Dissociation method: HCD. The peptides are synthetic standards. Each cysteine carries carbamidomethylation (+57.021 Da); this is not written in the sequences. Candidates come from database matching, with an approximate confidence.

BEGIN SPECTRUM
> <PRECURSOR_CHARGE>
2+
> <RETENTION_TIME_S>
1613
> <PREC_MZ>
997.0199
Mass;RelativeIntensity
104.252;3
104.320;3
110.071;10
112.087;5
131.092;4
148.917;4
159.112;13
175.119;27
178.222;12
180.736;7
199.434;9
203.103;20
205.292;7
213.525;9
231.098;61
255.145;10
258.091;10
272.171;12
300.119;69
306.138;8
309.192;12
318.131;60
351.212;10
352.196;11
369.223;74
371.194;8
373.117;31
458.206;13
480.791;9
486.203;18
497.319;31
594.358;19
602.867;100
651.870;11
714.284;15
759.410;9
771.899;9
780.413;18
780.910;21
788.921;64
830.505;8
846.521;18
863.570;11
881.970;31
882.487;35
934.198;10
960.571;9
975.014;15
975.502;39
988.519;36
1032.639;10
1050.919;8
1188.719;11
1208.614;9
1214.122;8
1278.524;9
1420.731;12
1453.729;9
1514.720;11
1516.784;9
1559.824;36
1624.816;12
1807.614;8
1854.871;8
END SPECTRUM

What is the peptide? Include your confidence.
#1 TESVPCDINNPLRKPPR 0.99

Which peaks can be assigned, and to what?
175.119  y(1)
272.171  y(2)
369.223  y(3)
497.319  y(4)
602.867  y(10)++
788.921  y(13)++
881.970  y(15)++
231.098  b(2)
318.131  b(3)
1624.816  b(14)
255.145  y(2)-NH3
351.212  y(3)-H2O
352.196  y(3)-NH3
960.571  y(8)-NH3
480.791  y(8)-NH3++
594.358  y(10)-NH3++
651.870  y(11)-NH3++
1559.824  y(13)-NH3
780.413  y(13)-NH3++
300.119  b(3)-H2O
203.103  a(2)
258.091  internal-PC
373.117  internal-PCD
486.203  internal-PCDI
714.284  internal-PCDINN
112.087  imm. R-NH3
780.910  y(13)-NH3++ 13C

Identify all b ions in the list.
b2, b3 and b14.